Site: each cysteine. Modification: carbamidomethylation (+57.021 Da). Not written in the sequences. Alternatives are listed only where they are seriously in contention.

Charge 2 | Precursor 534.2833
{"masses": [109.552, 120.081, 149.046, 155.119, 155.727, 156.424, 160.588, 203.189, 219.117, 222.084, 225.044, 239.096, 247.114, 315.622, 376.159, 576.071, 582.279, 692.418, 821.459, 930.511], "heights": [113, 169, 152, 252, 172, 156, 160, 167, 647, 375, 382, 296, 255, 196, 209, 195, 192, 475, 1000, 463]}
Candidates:
#1 M[+15.9949]VESAVIFR, probability 0.85
#2 something else, probability 0.15
PTMs: oxidation on M1 | Formula: C47H78N12O14S | Monoisotopic mass: 1066.5481 Da | Precursor error: +3.7 ppm | Share of listed intensity explained: 46% | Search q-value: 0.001 | From protein: Regulator of nonsense transcripts 2 (UPF2, Q9HAU5) | Protein positions: 883-891 | Species: Homo sapiens | Neutral mass: 1066.552 Da
Marked peaks: 120.081 (immonium F); 219.117 (a2); 247.114 (b2); 376.159 (b3); 692.418 (y6); 821.459 (y7)

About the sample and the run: Organisms in this study: Porphyromonas gingivalis and Homo sapiens. The study asks how Porphyromonas gingivalis infection makes oral cancer cells and tumors resistant to ceramide-dependent lethal mitophagy. It proposes that the bacterial major fimbriae protein FimA binds LC3B. Proteomics identified proteins in excised gel bands from cell lysates or immunoprecipitates. Conditions of this sample: extract: in-gel tryptic digest. Digestion: trypsin. Instrument: Orbitrap Fusion Lumos; fragmentation: HCD.